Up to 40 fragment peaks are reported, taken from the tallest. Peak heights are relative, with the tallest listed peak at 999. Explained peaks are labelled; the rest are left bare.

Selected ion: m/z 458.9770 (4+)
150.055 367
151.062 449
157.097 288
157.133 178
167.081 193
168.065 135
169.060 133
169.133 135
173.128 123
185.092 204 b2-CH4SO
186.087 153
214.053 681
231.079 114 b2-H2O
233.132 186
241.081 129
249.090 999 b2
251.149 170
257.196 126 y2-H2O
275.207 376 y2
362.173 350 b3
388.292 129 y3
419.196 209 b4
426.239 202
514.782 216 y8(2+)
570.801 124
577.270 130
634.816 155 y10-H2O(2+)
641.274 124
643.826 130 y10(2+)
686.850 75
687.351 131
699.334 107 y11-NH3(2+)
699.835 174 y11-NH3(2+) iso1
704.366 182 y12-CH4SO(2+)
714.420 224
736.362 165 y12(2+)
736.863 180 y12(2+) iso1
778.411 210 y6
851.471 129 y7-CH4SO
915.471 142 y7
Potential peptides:
* TM[+15.9949]IGQEELHNM[+15.9949]EIKK (99%)
Elemental formula: C76H129N21O27S2 | Theoretical neutral mass: 1831.8808 Da | Error: -1.0 ppm | Explained intensity: 50% | Backbone bonds with an ion: 9 of 14 | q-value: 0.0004 | Precursor neutral mass: 1831.879 Da | Order not shown by the fragments: T1-M2, N10-E12

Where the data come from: Experimental condition: organism: Trichodesmium; material: colonies of mixed morphology; setting: open ocean surface, subtropical Atlantic; extract: SDS protein extract, tryptic digest. The proteins had been digested by trypsin. The spectra were recorded on Q Exactive HF.